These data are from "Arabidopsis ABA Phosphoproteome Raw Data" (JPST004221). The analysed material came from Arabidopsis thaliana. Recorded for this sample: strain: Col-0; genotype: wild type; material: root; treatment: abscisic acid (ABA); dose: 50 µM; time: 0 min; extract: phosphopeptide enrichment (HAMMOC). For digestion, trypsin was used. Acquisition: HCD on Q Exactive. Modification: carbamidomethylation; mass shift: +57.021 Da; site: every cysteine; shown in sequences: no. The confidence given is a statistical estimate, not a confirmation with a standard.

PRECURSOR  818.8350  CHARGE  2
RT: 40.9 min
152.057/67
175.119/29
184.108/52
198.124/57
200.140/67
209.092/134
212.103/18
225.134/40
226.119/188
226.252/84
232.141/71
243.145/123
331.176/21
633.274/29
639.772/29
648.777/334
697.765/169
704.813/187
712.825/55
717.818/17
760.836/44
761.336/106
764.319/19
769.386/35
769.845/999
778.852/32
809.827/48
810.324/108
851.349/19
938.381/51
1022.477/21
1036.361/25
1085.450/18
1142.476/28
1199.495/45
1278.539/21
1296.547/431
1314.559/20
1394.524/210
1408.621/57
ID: NKPGGFSSMGSMGS[Phospho]GR - toss-up, 55%; NKPGGFSSMGS[Phospho]MGSGR - toss-up, 40%
Localization is not certain.
Precursor neutral mass: 1635.655 Da
Peak annotations (first sequence):
769.85	parent-H3PO4(2+)
1296.55	y14-H3PO4
648.78	y14-H3PO4(2+)
1394.52	y14
226.12	b2-NH3
697.77	y14(2+)
243.15	b2
810.32	parent-NH3(2+)
232.14	y2
712.83	y15-H3PO4(2+)
938.38	y10-H3PO4
809.83	parent-H2O(2+)
1199.50	y13-H3PO4
225.13	b2-H2O
175.12	y1
633.27	y7-H3PO4
1142.48	y12-H3PO4
1036.36	y10
764.32	y8-H3PO4
851.35	y9-H3PO4
1085.45	y11-H3PO4
212.10	int. PGG